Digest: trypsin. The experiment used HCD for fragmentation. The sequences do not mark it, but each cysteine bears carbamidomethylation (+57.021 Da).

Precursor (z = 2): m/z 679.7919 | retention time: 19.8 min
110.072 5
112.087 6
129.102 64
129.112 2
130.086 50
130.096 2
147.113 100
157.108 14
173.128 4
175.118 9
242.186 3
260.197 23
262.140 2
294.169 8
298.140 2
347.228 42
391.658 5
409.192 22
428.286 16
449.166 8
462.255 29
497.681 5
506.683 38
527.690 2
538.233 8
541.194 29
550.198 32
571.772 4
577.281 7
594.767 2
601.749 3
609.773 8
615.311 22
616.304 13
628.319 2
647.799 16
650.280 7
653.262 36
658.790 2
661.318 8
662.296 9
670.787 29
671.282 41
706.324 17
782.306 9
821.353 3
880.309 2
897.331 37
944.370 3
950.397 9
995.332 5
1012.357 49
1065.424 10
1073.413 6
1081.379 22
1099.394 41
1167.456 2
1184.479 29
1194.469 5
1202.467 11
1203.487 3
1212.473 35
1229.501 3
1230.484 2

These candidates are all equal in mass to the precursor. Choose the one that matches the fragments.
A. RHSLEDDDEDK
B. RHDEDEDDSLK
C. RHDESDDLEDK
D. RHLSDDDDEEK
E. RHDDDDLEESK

(B)

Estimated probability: 99%
Peak identities: 147.11: y(1), 129.10: y(1)-H2O, 130.09: y(1)-NH3, 1012.36: b(8), 347.23: y(3), 671.28: p-NH3^2, 1099.39: b(9), 506.68: b(8)^2, 897.33: b(7), 653.26: b(5), 1212.47: b(10), 550.20: b(9)^2, 1184.48: a(10), 462.26: y(4), 541.19: b(9)-H2O^2, 670.79: p-H2O^2, 260.20: y(2), 1081.38: b(9)-H2O, 409.19: b(3), 706.32: y(6), 1202.47: y(10), 1065.42: y(9), 782.31: b(6), 950.40: y(8), 538.23: b(4), 294.17: b(2), 449.17: b(7)^2, 577.28: y(5), 112.09: immonium R-NH3, 995.33: b(8)-NH3, 497.68: b(8)-H2O^2, 110.07: immonium H, 391.66: b(6)^2, 1194.47: b(10)-H2O, 242.19: y(2)-H2O, 601.75: y(10)^2, 821.35: y(7), 880.31: b(7)-NH3, 129.11: a(1)